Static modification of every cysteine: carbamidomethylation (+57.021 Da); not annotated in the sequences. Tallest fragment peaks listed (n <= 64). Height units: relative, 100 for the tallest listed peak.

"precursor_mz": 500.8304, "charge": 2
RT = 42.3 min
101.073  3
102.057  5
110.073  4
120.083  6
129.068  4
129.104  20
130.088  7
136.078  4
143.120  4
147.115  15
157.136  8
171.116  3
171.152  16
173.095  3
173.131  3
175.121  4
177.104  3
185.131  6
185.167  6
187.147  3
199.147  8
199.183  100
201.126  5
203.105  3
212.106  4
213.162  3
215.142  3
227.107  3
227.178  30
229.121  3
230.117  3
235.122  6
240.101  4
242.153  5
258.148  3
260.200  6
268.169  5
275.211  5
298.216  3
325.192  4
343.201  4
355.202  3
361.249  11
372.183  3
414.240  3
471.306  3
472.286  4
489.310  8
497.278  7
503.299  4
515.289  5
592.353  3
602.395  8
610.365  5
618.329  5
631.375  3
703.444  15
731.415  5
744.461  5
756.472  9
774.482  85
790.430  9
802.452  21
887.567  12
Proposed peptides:
1. IIATIQTLK (near certain, 99%)
Modifications: none
Monoisotopic mass: 999.6328 Da
Mass error: +13.4 ppm
Share of listed intensity explained: 67%
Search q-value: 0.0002
Protein's organism: Carnobacterium divergens
Explained peaks: 101.073 Imm-Q, 129.104 y1-H2O+, 130.088 y1-NH3+, 147.115 y1+, 157.136 internal-IA-CO, 173.095 internal-AT, 185.131 internal-IA, 187.147 internal-TI-CO, 199.183 a2+, 212.106 internal-QT-H2O, 215.142 internal-TI, 227.178 b2+, 230.117 internal-QT, 242.153 internal-IQ, 260.200 y2+, 298.216 b3+, 325.192 internal-TIQ-H2O, 343.201 internal-TIQ, 361.249 y3+, 414.240 internal-ATIQ, 472.286 y4-NH3+, 489.310 y4+, 602.395 y5+, 703.444 y6+, 756.472 y7-H2O+, 774.482 y7+, 887.567 y8+
Probable second peptide in the scan: VVALDNLTR (2+, m/z 500.80): 175.121 y1+, 199.147 b2+, 503.299 y4+, 618.329 y5+, 731.415 y6+, 802.452 y7+

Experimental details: The sample: material: bacterial cells; medium: meat simulation medium; time: exponential growth phase. The proteins underwent trypsin digestion. The measurements used Q Exactive HF-X as the mass spectrometer and HCD for fragmentation.